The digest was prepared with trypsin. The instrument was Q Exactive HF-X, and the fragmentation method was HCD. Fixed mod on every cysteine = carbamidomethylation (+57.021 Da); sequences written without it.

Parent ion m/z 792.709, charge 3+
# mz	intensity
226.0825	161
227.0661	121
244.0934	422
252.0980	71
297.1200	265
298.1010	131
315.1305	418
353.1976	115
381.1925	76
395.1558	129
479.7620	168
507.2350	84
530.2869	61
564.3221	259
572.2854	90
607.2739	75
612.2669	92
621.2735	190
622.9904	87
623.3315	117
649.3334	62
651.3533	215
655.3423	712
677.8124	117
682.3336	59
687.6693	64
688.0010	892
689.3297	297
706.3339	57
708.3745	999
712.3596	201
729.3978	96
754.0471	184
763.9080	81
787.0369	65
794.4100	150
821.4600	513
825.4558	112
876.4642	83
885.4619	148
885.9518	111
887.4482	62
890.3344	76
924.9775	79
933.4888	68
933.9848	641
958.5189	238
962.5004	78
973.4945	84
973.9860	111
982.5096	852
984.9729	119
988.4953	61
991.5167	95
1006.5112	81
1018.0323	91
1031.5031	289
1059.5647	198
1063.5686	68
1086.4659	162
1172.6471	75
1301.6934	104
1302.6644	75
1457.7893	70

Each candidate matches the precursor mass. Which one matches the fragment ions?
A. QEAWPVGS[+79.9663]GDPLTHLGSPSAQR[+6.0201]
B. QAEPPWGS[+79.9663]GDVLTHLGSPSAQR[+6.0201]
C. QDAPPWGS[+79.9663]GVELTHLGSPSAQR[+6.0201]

C, that is, QDAPPWGS[+79.9663]GVELTHLGSPSAQR[+6.0201]. Series b and y, matched ions: 10 for A, 9 for B and 15 for C.

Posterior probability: 0.99
Identified fragments:
ion	m/z
y5	564.3221
y6	651.3533
y7	708.3745
y8	821.4600
y9	958.5189
y9++	479.7620
y10	1059.5647
y10++	530.2869
y11	1172.6471
y12	1301.6934
y14	1457.7893
y14++	729.3978
y19++	1031.5031
y19+++	688.0010
b2	244.0934
b3	315.1305
y15-H3PO4++	763.9080
y17-H3PO4++	885.4619
y18-H3PO4++	933.9848
y19-H3PO4++	982.5096
y20-H3PO4++	1018.0323
b2-H2O	226.0825
b2-NH3	227.0661
b3-H2O	297.1200
b3-NH3	298.1010
b4-NH3	395.1558
p-NH3+++	787.0369
int. PPW	381.1925